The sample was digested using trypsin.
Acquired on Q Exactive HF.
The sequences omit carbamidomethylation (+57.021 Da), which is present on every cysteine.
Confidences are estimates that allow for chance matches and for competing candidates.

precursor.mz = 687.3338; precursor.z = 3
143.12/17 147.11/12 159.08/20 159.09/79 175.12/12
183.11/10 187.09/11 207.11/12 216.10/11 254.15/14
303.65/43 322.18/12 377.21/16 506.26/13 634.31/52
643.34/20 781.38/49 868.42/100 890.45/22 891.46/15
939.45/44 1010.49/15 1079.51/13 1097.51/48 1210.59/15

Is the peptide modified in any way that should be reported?
No modifications to list.

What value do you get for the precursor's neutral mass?
2058.980 Da, the result of (m/z minus 1.00728) times 3.

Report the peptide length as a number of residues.
It contains 19 residues.

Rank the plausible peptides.
ASLETNSFLSAASFQETTR [secure]

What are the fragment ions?
- 159.08: b2
- 175.12: y1
- 216.10: int. TN
- 254.15: b3-H2O
- 377.21: y3
- 506.26: y4
- 634.31: y5
- 781.38: y6
- 868.42: y7
- 939.45: y8
- 1010.49: y9
- 1079.51: y10-H2O
- 1097.51: y10
- 1210.59: y11

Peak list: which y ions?
y1, y3, y4, y5, y6, y7, y8, y9, y10 and y11.

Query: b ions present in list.
b2.